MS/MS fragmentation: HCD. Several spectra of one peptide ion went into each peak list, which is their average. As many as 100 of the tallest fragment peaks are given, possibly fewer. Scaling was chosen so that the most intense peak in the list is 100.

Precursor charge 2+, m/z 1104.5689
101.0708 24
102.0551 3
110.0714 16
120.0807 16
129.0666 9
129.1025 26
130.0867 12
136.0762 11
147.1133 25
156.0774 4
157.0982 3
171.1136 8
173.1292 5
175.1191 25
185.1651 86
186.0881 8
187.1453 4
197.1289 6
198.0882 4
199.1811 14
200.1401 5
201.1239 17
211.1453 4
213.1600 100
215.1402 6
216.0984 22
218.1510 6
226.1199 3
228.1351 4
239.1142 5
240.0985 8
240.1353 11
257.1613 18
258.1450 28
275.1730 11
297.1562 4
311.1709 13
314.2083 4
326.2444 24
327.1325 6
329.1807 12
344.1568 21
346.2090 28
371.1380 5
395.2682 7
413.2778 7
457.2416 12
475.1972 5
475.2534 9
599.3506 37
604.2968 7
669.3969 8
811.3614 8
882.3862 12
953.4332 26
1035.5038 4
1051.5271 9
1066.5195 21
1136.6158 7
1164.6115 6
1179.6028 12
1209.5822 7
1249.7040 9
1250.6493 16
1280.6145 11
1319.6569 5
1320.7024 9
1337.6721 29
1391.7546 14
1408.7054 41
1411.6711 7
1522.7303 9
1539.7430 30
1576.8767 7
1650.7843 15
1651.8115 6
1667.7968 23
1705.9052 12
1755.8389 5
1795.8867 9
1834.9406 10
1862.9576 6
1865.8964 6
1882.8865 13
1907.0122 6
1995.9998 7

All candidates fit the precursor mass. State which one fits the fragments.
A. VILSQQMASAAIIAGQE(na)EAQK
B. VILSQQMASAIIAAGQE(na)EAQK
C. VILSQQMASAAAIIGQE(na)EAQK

Answer B: VILSQQMASAIIAAGQE(na)EAQK. Number of matched b and y ions: 20 for A, 22 for B and 19 for C.

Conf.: very high, 99%
Annotation: 101.07 [immonium Q]; 102.06 [immonium E]; 129.07 [int AG]; 129.10 [y1-H2O]; 130.09 [y1-NH3]; 147.11 [y1]; 173.13 [int LS-CO]; 185.17 [a2]; 186.09 [int GQ]; 198.09 [int SQ-H2O]; 201.12 [int LS]; 213.16 [b2]; 216.10 [int SQ]; 257.16 [y2-H2O]; 258.15 [y2-NH3]; 275.17 [y2]; 314.21 [int ILS]; 326.24 [b3]; 329.18 [y3-NH3]; 344.16 [int SQQ]; 346.21 [y3]; 395.27 [b4-H2O]; 413.28 [b4]; 457.24 [y4-H2O]; 475.20 [int SQQM]; 475.25 [y4]; 669.40 [b6]; 811.36 [y7]; 882.39 [y8]; 953.43 [y9]; 1066.52 [y10]; 1179.60 [y11]; 1250.65 [y12]; 1319.66 [y13-H2O]; 1337.67 [y13]; 1408.71 [y14]; 1522.73 [y15-NH3]; 1539.74 [y15]; 1650.78 [y16-NH3]; 1651.81 [y16-NH3+i]; 1667.80 [y16]; 1795.89 [y17]; 1834.94 [a18]; 1862.96 [b18]; 1865.90 [y18-NH3]; 1882.89 [y18]; 1996.00 [y19]